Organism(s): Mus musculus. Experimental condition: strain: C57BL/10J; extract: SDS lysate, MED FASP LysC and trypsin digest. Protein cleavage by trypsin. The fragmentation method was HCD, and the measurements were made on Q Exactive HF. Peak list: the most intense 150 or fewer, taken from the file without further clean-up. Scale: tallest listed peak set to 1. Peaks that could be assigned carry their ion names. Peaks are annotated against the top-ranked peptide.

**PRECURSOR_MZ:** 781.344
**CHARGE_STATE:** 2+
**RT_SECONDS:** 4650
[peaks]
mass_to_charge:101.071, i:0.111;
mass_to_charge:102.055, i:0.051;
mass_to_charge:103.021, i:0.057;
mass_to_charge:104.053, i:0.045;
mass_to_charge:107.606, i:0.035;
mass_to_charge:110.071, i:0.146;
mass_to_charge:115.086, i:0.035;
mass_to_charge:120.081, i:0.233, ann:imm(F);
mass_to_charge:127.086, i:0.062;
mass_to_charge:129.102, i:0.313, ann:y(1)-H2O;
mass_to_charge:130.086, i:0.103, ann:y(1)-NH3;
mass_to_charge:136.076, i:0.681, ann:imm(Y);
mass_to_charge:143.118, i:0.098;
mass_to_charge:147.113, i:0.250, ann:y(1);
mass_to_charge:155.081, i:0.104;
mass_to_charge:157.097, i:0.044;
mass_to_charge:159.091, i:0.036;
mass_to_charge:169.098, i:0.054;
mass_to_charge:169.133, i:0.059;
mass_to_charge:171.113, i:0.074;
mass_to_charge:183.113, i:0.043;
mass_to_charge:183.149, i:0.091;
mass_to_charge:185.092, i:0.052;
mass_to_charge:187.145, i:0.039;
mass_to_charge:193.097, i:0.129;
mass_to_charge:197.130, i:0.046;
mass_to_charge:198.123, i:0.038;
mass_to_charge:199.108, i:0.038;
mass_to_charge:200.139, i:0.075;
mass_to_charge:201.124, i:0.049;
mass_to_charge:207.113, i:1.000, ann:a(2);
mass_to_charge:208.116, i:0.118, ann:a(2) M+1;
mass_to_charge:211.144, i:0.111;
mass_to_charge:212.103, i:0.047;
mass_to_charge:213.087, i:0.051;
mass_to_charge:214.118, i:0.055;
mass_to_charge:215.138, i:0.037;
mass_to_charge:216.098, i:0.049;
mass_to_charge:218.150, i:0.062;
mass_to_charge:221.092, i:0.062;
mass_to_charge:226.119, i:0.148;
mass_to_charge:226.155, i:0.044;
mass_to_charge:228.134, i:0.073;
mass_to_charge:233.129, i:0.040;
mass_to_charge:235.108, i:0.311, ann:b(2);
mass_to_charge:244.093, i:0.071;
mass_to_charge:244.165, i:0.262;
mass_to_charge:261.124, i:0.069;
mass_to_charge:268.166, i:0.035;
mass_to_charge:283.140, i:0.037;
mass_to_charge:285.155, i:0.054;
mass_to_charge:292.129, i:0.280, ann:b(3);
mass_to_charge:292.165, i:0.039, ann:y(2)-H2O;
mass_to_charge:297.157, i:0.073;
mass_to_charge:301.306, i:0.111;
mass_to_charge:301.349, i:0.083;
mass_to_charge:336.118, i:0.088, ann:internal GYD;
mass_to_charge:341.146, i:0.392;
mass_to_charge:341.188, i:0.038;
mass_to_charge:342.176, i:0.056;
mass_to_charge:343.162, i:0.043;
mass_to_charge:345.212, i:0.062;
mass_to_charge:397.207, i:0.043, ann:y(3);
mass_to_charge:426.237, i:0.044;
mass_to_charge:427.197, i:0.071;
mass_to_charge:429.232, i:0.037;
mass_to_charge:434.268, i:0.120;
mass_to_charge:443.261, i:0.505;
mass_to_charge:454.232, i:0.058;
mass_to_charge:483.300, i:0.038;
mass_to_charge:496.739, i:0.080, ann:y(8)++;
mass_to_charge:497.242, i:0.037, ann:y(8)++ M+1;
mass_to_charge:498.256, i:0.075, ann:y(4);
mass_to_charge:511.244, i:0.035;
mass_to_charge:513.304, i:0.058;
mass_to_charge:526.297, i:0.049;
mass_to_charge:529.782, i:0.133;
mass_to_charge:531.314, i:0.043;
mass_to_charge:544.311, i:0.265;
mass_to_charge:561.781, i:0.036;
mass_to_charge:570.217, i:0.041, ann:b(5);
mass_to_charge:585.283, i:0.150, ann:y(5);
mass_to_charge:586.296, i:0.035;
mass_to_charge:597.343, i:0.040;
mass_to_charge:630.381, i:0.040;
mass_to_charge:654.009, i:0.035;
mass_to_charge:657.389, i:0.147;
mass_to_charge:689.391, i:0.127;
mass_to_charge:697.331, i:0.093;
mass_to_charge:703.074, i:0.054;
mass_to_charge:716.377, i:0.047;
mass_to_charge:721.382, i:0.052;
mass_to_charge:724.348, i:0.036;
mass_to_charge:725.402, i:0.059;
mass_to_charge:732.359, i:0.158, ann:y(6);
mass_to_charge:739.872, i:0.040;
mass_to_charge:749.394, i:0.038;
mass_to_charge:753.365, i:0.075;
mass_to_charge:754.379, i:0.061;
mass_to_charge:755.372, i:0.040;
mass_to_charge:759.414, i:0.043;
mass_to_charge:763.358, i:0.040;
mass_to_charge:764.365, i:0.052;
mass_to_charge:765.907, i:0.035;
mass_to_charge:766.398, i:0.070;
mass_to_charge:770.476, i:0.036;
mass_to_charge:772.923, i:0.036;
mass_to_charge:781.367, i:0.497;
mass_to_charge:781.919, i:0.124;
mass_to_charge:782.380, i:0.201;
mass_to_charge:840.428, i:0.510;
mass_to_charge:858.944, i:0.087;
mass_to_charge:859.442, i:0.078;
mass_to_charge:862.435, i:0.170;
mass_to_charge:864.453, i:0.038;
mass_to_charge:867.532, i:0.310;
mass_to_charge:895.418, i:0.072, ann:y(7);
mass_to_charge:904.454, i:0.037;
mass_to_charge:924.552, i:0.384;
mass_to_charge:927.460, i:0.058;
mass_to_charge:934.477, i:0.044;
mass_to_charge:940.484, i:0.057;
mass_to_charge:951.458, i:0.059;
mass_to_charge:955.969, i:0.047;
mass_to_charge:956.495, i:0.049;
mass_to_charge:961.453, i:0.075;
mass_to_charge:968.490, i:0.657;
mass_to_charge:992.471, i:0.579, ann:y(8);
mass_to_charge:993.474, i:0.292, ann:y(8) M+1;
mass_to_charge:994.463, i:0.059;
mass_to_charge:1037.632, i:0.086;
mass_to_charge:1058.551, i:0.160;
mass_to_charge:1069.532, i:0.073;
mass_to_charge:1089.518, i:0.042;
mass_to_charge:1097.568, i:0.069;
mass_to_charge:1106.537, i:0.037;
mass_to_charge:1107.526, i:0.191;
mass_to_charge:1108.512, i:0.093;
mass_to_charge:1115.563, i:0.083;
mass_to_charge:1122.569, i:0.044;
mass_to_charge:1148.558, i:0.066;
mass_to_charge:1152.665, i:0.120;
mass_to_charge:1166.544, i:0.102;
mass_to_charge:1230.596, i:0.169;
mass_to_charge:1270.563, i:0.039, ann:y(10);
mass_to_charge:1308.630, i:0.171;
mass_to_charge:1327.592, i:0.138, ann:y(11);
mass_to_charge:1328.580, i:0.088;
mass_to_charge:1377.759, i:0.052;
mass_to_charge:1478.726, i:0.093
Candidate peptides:
- SFGYDPYFSTSYK - 99%
Molecular formula: C75H96N14O23 | Theoretical neutral mass: 1560.6773 Da | Matched intensity: 30% | Backbone bonds with an ion: 9 of 12 | From protein: Neurofilament light polypeptide (Nefl, P08551) | Location: 3-15 | Taxon: Mus musculus | Precursor neutral mass: 1560.673 Da | Cleavage: one end was not made by the enzyme